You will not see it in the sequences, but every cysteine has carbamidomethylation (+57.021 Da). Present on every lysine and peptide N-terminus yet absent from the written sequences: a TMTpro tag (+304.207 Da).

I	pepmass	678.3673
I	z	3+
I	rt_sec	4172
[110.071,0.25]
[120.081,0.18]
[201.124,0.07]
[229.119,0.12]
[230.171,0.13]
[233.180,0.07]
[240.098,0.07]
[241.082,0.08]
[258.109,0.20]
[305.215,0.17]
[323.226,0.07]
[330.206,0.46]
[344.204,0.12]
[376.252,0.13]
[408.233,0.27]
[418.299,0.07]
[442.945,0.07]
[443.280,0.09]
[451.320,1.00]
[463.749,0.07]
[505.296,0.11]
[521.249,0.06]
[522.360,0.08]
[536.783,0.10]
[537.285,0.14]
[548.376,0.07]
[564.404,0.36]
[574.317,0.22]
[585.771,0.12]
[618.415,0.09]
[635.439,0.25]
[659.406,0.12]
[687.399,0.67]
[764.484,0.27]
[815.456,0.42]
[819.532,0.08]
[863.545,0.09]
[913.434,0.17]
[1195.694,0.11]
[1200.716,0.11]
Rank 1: AES[+79.9663]LQQEVEALK [almost certain]
PTMs: phosphorylation on S3; Theoretical neutral mass: 2032.0739 Da; Precursor error: +3.0 ppm; Backbone bonds with an ion: 8 of 11; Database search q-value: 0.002; From protein: Dynactin subunit 1 (DCTN1, Q14203); Position in protein: 318-329; Observed mass: 2032.080 Da
Interpreted peaks:
* 201.12 = internal-EV-CO
* 229.12 = internal-EV
* 240.10 = internal-QE-H2O
* 258.11 = internal-QE
* 305.22 = whole tag
* 376.25 = b1
* 451.32 = y1
* 505.30 = b2
* 564.40 = y2
* 574.32 = b3-H3PO4
* 618.42 = y3-NH3
* 635.44 = y3
* 687.40 = b4-H3PO4
* 764.48 = y4
* 815.46 = b5-H3PO4
* 863.55 = y5
* 913.43 = b5

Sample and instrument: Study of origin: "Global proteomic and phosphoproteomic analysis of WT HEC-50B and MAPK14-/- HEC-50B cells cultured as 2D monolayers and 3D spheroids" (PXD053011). The sample was obtained from Homo sapiens. Sample conditions: strain: HEC-50B; material: cells; time: 12 days culture; extract: phosphopeptides (Fe-NTA enrichment); mixed conditions: wild type and MAPK14 knockout, 2D monolayer and 3D spheroid; fraction: 3. Digest: trypsin. Fragmentation was carried out by HCD, with Orbitrap Exploris 480 as the instrument.